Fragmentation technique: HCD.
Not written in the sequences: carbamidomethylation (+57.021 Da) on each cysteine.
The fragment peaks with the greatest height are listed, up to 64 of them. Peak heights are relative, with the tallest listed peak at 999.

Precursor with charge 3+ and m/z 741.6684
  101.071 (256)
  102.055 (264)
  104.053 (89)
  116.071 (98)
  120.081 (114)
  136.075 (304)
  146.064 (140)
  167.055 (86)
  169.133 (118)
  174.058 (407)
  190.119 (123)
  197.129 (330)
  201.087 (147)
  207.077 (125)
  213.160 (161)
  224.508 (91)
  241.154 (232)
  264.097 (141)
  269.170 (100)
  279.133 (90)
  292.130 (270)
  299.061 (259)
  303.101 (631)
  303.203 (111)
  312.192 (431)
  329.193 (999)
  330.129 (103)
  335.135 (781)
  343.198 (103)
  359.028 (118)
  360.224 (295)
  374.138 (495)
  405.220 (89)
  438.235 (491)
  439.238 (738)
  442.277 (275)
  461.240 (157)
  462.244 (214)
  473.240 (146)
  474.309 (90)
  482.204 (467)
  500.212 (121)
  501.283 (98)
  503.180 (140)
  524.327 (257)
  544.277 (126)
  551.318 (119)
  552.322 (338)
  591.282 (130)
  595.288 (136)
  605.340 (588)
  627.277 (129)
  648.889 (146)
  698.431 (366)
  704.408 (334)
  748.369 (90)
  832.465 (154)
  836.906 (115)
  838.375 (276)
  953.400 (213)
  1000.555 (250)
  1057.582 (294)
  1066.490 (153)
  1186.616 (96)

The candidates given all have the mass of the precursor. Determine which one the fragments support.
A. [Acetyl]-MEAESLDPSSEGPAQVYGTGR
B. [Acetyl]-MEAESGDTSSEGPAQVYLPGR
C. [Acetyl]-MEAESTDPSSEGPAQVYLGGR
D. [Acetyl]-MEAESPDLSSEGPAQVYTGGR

Answer: B

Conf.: 0.99
What each peak is: 329.193 is y3; 303.101 is b2; 605.340 is y5; 374.138 is b3; 174.058 is b1; 704.408 is y6; 136.075 is Y immonium; 1057.582 is y10; 442.277 is y4; 102.055 is E immonium; 101.071 is Q immonium; 1000.555 is y9; 832.465 is y7; 146.064 is a1; 503.180 is b4; 330.129 is int EAE; 1186.616 is y11; 104.053 is M immonium